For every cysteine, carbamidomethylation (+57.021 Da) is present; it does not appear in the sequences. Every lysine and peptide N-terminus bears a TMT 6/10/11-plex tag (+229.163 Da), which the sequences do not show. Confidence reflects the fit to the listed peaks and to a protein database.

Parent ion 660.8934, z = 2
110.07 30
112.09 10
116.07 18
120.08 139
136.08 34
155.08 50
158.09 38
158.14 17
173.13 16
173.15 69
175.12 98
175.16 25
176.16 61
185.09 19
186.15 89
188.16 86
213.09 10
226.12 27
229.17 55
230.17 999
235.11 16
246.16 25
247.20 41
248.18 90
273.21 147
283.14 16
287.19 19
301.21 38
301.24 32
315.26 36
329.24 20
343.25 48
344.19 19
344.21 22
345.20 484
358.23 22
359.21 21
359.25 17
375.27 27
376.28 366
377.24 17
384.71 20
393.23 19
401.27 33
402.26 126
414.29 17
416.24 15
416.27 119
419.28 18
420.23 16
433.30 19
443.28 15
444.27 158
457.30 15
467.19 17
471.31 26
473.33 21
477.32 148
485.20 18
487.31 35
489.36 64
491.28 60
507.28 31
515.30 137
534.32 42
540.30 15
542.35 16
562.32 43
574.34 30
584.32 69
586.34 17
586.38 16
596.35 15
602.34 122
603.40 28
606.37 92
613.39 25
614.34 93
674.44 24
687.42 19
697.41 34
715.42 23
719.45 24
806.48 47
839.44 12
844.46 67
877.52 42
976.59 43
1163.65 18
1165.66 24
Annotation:
376.28 → y(1) +K
477.32 → y(2) +T
606.37 → y(3) +E
719.45 → y(4) +I
806.48 → y(5) +S
877.52 → y(6) +A
976.59 → y(7) +V
345.20 → b(1) +D
444.27 → b(2) +V
515.30 → b(3) +A
602.34 → b(4) +S
715.42 → b(5) +I
844.46 → b(6) +E
359.25 → y(1)-17
584.32 → b(4)-18
697.41 → b(5)-18
416.27 → a(2)
487.31 → a(3)
574.34 → a(4)
687.42 → a(5)
230.17 → tag ion
Peptide matches: {"DVASIETK": "99%"}
Modified residues: only the fixed ones; Chemical formula: C52[13C]8H103N11[15N]2O19; Calculated monoisotopic mass: 1319.7702 Da; Precursor error: +1.5 ppm; Explained intensity: 55%; Cleavages seen: 7 of 7; Protein match: t-SNARE coiled-coil homology domain-containing protein (EHUX00137_LOCUS36158, A0A6T0D0U5); Residues: 98-105

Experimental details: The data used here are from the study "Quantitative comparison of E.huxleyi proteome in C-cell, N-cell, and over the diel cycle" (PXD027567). Origin (species): Emiliania huxleyi. The peptides result from digestion with trypsin. MS instrument: Q Exactive HF | fragmentation: HCD.